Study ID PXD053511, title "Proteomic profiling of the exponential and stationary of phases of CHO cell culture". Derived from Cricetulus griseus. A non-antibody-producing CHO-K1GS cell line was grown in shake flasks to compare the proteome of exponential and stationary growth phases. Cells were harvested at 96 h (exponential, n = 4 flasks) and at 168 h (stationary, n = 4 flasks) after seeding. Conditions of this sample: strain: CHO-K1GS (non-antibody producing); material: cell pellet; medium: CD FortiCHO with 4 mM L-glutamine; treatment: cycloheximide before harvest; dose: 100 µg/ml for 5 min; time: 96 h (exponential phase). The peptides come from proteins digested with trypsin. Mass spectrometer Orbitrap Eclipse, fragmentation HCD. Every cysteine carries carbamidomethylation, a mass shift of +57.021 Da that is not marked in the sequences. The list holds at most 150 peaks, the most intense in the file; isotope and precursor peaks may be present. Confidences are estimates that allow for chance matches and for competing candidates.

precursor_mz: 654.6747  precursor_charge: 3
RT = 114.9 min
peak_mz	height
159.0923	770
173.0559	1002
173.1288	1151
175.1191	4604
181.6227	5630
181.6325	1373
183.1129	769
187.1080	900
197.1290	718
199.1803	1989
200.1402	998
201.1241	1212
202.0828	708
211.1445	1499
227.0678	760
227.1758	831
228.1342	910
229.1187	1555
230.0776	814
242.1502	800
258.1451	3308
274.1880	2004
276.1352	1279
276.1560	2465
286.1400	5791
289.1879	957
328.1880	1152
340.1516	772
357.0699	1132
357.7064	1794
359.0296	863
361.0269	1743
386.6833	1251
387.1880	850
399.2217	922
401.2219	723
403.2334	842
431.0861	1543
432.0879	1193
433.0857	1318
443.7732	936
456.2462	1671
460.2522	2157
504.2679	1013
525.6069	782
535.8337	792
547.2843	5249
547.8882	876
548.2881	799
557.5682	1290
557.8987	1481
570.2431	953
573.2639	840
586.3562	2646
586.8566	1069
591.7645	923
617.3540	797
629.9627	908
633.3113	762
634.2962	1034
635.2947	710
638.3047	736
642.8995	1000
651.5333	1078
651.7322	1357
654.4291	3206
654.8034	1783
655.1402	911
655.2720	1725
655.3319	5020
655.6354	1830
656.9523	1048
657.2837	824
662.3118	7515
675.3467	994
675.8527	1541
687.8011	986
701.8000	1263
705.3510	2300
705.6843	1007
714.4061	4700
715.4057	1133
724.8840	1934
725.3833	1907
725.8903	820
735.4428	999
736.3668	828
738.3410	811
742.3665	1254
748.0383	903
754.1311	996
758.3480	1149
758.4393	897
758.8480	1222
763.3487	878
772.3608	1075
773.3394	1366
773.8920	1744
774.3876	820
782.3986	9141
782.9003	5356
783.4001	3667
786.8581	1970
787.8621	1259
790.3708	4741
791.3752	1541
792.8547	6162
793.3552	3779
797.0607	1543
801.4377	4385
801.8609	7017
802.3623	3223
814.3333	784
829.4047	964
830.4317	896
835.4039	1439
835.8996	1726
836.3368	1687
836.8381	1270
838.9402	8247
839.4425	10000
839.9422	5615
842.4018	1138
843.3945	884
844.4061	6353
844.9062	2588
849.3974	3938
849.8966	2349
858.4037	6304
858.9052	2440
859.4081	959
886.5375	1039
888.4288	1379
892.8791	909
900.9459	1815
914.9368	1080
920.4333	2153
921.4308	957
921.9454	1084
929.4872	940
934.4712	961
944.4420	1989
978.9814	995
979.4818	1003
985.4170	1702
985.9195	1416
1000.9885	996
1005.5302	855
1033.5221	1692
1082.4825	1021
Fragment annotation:
- 173.0559: b2
- 258.1451: a3
- 276.1560: y2
- 286.1400: b3
- 328.1880: internal LDV
- 357.7064: y6^2
- 387.1880: y3-H2O
- 399.2217: b4
- 401.2219: y7^2
- 456.2462: y8-H2O^2
- 504.2679: y4
- 617.3540: y5
- 675.3467: y12^2
- 675.8527: y12^2 isotope
- 714.4061: y6
- 715.4057: y6 isotope
- 724.8840: y13^2
- 725.3833: y13^2 isotope
- 725.8903: y13^2 2nd isotope
- 773.8920: y14-NH3^2
- 774.3876: y14-NH3^2 isotope
- 782.3986: y14^2
- 782.9003: y14^2 isotope
- 783.4001: y14^2 2nd isotope
- 801.4377: y7
- 830.4317: y15-NH3^2
- 838.9402: y15^2
- 839.4425: y15^2 isotope
- 839.9422: y15^2 2nd isotope
- 920.4333: b9
- 921.4308: b9 isotope
- 929.4872: y8
- 1005.5302: a10
- 1033.5221: b10
Top candidate: DGLLDVVEGLQSPLVEEK with a sodium ion in place of a proton (+21.982 Da) (unlocalised)
Certainty: good
Also possible: none in contention